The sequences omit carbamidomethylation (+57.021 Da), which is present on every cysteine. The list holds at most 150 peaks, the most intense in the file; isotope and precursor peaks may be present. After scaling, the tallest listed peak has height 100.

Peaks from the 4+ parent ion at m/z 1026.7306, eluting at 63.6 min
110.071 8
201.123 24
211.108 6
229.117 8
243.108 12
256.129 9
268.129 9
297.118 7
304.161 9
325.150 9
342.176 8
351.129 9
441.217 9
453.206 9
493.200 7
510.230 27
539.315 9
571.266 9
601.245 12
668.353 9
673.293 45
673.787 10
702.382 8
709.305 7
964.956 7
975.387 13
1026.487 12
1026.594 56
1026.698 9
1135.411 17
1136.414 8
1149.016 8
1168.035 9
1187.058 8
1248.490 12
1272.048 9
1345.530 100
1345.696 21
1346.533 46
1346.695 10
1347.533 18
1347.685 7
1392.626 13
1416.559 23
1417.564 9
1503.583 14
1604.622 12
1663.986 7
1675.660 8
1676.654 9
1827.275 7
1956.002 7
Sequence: EVGGQGAGNTGGLEPVHPASLPDSSLATSAPLCCTLCHER via the M+1 peak
Confidence in the match: 0.60
Fragment assignments: 304.16 (y2) | 441.22 (y3) | 601.25 (y4) | 673.29 (y10 2+) | 229.12 (b2) | 964.96 (b21 2+) | 211.11 (b2-H2O) | 268.13 (b3-H2O) | 325.15 (b4-H2O) | 453.21 (b5-H2O) | 510.23 (b6-H2O) | 1149.02 (b25-H2O 2+) | 201.12 (a2) | 243.11 (internal-GGQ) | 256.13 (internal-PAS) | 342.18 (internal-VGGQ) | 571.27 (internal-PDSSLA) | 110.07 (imm H)

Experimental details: Organism: Homo sapiens. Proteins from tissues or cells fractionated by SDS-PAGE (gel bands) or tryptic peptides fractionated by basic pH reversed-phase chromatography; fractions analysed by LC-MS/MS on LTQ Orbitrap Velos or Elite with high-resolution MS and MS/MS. The sample: clinical group: histologically normal; time: adult; material: ovary; extract: basic reversed-phase peptide fractionation; method: basic reversed-phase fractionation, LTQ Orbitrap Elite; fraction: 11. Proteins were proteolysed with trypsin. Fragmentation technique: HCD.